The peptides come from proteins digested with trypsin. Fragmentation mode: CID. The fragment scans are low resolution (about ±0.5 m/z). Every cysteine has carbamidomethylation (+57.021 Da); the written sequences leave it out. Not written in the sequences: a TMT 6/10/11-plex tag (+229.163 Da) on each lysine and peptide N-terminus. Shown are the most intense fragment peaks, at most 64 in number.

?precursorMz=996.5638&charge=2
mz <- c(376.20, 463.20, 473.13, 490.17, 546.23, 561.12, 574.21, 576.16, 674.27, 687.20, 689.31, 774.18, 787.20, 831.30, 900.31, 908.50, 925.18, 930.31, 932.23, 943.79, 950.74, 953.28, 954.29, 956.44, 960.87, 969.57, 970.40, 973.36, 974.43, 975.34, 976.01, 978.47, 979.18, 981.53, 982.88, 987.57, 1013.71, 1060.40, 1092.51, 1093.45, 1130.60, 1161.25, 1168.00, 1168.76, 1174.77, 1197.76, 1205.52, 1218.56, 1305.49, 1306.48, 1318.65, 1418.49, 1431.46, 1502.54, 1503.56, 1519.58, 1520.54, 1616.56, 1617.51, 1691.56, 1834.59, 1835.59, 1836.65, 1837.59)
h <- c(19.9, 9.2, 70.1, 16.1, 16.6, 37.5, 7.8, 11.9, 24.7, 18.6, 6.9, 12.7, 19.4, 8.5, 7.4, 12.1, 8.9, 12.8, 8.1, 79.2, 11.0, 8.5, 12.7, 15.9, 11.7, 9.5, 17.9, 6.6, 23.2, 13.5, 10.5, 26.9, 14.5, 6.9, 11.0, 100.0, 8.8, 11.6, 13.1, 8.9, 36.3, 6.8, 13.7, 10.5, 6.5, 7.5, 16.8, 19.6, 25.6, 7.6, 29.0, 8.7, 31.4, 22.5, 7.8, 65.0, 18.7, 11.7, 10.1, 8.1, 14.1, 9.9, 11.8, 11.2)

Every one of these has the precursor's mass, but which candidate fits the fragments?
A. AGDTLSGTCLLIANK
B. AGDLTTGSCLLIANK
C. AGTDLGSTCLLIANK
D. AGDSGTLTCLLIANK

(A)

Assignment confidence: confident
Annotation: 376.20 y1 | 490.17 y2 | 561.12 y3 | 674.27 y4 | 787.20 y5 | 900.31 y6 | 1060.40 y7 | 1218.56 y9 | 1305.49 y10 | 1418.49 y11 | 1519.58 y12 | 1691.56 y14 | 473.13 b3 | 574.21 b4 | 687.20 b5 | 774.18 b6 | 831.30 b7 | 932.23 b8 | 1092.51 b9 | 1205.52 b10 | 1318.65 b11 | 1431.46 b12 | 1502.54 b13 | 1616.56 b14 | 546.23 a4 | 987.57 precursor-H2O 2+ | 1093.45 b9 isotope | 1306.48 y10 isotope | 1503.56 b13 isotope | 1520.54 y12 isotope | 1617.51 b14 isotope